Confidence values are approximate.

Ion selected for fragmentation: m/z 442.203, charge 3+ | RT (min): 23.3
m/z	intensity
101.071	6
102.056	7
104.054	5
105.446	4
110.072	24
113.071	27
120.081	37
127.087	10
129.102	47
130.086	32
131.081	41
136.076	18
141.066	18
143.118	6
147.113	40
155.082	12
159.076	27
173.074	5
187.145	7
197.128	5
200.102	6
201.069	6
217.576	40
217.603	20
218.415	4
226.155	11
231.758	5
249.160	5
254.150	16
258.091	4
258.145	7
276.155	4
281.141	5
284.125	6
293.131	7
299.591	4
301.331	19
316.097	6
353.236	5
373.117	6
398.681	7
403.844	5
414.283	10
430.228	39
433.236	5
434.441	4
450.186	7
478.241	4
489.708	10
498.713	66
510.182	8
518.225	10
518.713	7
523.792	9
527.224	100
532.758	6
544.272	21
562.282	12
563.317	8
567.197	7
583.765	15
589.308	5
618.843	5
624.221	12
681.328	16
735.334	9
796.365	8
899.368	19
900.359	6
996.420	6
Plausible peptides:
1. GTLGPCDHNPGEK - very strong, 99%
PTMs: none; Chemical formula: C54H85N17O20S; Explained intensity: 64%; Backbone bonds with an ion: 10 of 12; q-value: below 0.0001; Source protein: Calmodulin-regulated spectrin-associated protein 2 (Camsap2, Q8C1B1); Position in protein: 1031-1043; Species: Mus musculus; Neutral mass: 1323.587 Da; Order not shown by the fragments: G1-T2, P10-G11
What each peak is:
immonium E: 102.056
immonium H: 110.072
internal-GP-CO: 127.087
y(1)-H2O: 129.102
y(1)-NH3: 130.086
a(2): 131.081
b(2)-H2O: 141.066
y(1): 147.113
internal-GP: 155.082
b(2): 159.076
internal-PC-CO: 173.074
internal-PC: 201.069
b(3)-H2O: 254.150
internal-GPC: 258.091
y(2)-H2O: 258.145
y(2): 276.155
internal-PGE: 284.125
internal-PCD: 316.097
internal-GPCD: 373.117
y(7)++: 398.681
y(4): 430.228
y(8)++: 450.186
y(9)-H2O++: 489.708
y(9)++: 498.713
y(10)-NH3++: 518.713
y(10)++: 527.224
y(5): 544.272
internal-PCDHN: 567.197
y(11)++: 583.765
y(6): 681.328
y(7): 796.365
y(8): 899.368
y(9): 996.420

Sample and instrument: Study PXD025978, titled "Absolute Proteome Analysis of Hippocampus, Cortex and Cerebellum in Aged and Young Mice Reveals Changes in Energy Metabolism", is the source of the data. The sample was obtained from Mus musculus. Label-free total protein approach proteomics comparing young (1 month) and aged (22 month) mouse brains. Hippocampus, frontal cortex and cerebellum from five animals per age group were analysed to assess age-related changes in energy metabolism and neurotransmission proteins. Conditions of this sample: strain: C57BL/10J; extract: SDS lysate, MED FASP LysC and trypsin digest. Digestion protease: trypsin. Peptides were fragmented with HCD and the spectra were recorded on Q Exactive HF.